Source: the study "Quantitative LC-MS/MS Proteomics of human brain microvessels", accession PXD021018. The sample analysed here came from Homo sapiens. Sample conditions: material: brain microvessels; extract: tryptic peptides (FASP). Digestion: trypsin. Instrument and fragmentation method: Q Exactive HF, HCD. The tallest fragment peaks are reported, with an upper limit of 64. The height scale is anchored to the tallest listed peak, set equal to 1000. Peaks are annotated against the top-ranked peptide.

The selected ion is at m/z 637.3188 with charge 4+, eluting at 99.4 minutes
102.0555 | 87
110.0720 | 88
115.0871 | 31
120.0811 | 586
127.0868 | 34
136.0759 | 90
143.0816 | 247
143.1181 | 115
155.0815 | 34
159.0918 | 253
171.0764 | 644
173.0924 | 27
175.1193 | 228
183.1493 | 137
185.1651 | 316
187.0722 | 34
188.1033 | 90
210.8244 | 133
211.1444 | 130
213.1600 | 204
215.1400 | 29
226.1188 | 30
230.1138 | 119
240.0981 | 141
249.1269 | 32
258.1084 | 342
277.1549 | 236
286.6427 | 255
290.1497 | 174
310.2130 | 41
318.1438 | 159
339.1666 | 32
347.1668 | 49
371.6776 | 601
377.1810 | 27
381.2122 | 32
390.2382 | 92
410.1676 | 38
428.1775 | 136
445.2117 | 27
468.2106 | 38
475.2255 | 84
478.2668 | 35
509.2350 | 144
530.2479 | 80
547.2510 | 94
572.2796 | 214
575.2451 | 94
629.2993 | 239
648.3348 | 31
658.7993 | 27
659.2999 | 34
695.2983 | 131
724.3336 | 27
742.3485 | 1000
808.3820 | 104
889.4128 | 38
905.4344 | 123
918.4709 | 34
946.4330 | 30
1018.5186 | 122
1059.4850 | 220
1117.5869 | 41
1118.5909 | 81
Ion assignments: 175.1193 -> y1, 290.1497 -> y2, 347.1668 -> y3, 475.2255 -> y4, 572.2796 -> y5, 286.6427 -> y5++, 629.2993 -> y6, 742.3485 -> y7, 371.6776 -> y7++, 889.4128 -> y8, 445.2117 -> y8++, 946.4330 -> y9, 1059.4850 -> y10, 530.2479 -> y10++, 658.7993 -> y13++, 213.1600 -> b2, 310.2130 -> b3, 1117.5869 -> b12, 724.3336 -> y7-H2O, 185.1651 -> a2, 127.0868 -> internal GP-CO, 143.0816 -> internal P[Oxidation]G-CO, 155.0815 -> internal GP, 171.0764 -> internal P[Oxidation]G, 183.1493 -> internal PL-CO, 187.0722 -> internal EG, 211.1444 -> internal PL, 226.1188 -> internal PQ, 240.0981 -> internal GAE-H2O, 258.1084 -> internal GAE, 318.1438 -> internal P[Oxidation]GF, 339.1666 -> internal PP[Oxidation]GA, 381.2122 -> internal PLP[Oxidation]G, 428.1775 -> internal P[Oxidation]GAEG, 468.2106 -> internal PP[Oxidation]GAE, 478.2668 -> internal PLP[Oxidation]GP, 509.2350 -> internal P[Oxidation]GPP[Oxidation]GA, 575.2451 -> internal P[Oxidation]GSP[Oxidation]GF, 102.0555 -> imm(E), 120.0811 -> imm(F), 659.2999 -> y13++ 13C
Top hit: IVPLP[Oxidation]GPP[Oxidation]GAEGLP[Oxidation]GSP[Oxidation]GFP[Oxidation]GPQGDR
Estimated confidence: 0.65
Observed mass: 2545.246 Da